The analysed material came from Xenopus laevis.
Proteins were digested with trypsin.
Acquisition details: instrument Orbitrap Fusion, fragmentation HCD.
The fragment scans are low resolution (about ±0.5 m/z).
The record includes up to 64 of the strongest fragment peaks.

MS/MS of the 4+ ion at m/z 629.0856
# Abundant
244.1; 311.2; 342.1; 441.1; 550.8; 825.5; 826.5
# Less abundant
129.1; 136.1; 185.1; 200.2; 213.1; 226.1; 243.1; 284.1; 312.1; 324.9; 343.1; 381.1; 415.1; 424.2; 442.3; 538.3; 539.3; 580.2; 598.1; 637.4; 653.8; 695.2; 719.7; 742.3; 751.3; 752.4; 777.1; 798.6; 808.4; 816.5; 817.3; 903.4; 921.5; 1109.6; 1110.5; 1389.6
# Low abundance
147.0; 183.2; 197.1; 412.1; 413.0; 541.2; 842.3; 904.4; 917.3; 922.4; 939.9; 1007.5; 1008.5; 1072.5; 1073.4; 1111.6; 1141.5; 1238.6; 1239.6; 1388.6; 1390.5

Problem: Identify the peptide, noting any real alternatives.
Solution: NQVVPVNIPDAQEGMLEVAKHPK (0.99)

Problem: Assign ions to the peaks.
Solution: 825.5 y15^2+, 441.1 b4, 550.8 y15^3+, 342.1 b3, 244.1 y2, 243.1 b2, 751.3 b7, 719.7 y13^2+, 777.1 y14^2+, 580.2 y5, 381.1 y3, 129.1 y1-H2O, 1109.6 y10, 808.4 y7, 752.4 b7 M+1, 442.3 b4 M+1, 226.1 y2-H2O, 816.5 y15-H2O^2+, 637.4 b6, 424.2 b4-NH3, 903.4 y8-H2O, 921.5 y8, 538.3 b5, 1238.6 y11, 147.0 y1, 904.4 y8-H2O M+1, 1239.6 y11 M+1

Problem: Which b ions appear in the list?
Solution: b2, b3, b4, b5, b6 and b7.

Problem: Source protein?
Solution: Bifunctional glutamate/proline--tRNA ligase (eprs1.S, A0A8J1KR56), residues 560 to 582; it is shared, with other genes numbering 1.